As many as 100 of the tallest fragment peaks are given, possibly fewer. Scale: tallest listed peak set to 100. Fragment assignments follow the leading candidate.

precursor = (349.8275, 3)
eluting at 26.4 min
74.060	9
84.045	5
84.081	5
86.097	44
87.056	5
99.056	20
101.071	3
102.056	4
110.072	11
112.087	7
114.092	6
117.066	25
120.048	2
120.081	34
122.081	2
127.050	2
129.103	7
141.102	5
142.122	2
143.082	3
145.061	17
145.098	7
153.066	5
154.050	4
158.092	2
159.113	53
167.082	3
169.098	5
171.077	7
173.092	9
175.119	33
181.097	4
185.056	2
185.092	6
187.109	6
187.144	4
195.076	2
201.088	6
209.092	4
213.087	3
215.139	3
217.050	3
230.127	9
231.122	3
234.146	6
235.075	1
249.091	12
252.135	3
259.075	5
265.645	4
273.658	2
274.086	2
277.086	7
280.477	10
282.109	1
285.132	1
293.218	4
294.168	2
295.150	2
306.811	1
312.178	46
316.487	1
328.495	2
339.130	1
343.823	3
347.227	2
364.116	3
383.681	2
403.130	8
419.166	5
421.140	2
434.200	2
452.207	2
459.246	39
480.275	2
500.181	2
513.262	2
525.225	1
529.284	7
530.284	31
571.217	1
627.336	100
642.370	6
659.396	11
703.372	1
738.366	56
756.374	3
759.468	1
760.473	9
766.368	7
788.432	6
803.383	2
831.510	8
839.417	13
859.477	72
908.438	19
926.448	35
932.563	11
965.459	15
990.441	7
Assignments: immonium E-H2O (84.045), immonium E (102.056), immonium H (110.072), immonium R-NH3 (112.087), a2 (117.066), immonium F (120.081), b2-H2O (127.050), PA-CO internal (141.102), b2 (145.061), y1-NH3 (158.092), PA internal (169.098), y1 (175.119), y3++ (230.127), SM(+15.99) internal (235.075), M(+15.99)E-CO internal (249.091), M(+15.99)E-H2O internal (259.075), y4++ (265.645), b3-H2O (274.086), M(+15.99)E internal (277.086), FH internal (285.132), y2-H2O (294.168), y2-NH3 (295.150), y2 (312.178), precursor-CH4SO+++ (328.495), precursor-H2O+++ (343.823), SM(+15.99)E internal (364.116), b4-H2O (403.130), b4 (421.140), y7++ (452.207), y3 (459.246), b5-H2O (500.181), y4-NH3 (513.262), y4 (530.284), b6-H2O (571.217), y5 (627.336), y6-H2O (738.366), y6 (756.374), y7-CH4SO (839.417), y8-CH4SO (926.448), y8 (990.441)
Call: GSM(+15.99)EPAFHR (confidence 99%)
Mods: oxidation on M3
Precursor error: +0.3 ppm
Intensity explained: 54%
Cleavages seen: 8 of 8
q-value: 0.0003

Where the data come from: Sampled organism(s): Homo sapiens. Recorded for this sample: extract: MHC class I immunoprecipitated peptides. Protease treatment was omitted before the peptides were measured. MS used: orbitrap.